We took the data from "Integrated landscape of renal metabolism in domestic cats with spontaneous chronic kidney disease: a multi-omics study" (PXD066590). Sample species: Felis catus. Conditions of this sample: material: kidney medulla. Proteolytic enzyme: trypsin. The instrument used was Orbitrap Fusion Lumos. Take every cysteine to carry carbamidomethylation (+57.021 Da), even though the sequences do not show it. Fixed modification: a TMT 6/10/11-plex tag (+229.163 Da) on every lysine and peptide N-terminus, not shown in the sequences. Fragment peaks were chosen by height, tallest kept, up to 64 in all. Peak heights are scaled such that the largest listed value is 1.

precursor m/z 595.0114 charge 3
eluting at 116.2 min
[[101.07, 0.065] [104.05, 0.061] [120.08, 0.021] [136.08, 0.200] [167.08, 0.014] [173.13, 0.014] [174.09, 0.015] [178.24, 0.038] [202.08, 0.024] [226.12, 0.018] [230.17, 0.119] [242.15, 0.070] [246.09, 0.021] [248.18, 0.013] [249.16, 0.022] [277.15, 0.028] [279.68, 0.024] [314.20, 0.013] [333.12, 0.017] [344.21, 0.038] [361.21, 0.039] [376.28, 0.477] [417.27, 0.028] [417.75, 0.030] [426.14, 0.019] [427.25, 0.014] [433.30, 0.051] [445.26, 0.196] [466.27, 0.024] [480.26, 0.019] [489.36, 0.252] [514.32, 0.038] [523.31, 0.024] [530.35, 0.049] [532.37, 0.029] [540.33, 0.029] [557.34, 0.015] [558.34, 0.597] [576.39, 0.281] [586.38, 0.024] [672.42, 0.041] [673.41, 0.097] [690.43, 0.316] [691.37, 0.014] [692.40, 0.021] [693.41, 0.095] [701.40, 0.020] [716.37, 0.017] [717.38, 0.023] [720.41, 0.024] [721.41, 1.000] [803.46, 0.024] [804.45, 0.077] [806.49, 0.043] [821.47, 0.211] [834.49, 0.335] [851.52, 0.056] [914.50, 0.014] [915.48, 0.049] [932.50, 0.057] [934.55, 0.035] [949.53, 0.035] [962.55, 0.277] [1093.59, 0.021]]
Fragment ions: 376.28 is y1 +K | 489.36 is y2 +L | 576.39 is y3 +S | 690.43 is y4 +N | 821.47 is y5 +M | 949.53 is y6 +Q | 720.41 is y10^2+ | 344.21 is b1 +N | 445.26 is b2 +T | 558.34 is b3 +L | 721.41 is b4 +Y | 834.49 is b5 +L | 962.55 is b6 +Q | 1093.59 is b7 +M | 672.42 is y4-18 | 673.41 is y4-17 | 803.46 is y5-18 | 804.45 is y5-17 | 932.50 is y6-17 | 466.27 is y6-18^2+ | 427.25 is b2-18 | 540.33 is b3-18 | 417.27 is a2 | 530.35 is a3 | 693.41 is a4 | 806.49 is a5 | 934.55 is a6 | 174.09 is internal NS-28 | 202.08 is internal NS | 242.15 is internal LQ | 246.09 is internal MN | 249.16 is internal LY-28 | 277.15 is internal LY | 333.12 is internal MNS | 101.07 is imm Q | 104.05 is imm M | 136.08 is imm Y | 230.17 is intact tag
Best candidate: NTLYLQMNSLK
Probability: 98%
Mods: only the fixed ones
Backbone bonds with an ion: 10 of 10
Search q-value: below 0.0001
Precursor neutral mass: 1782.012 Da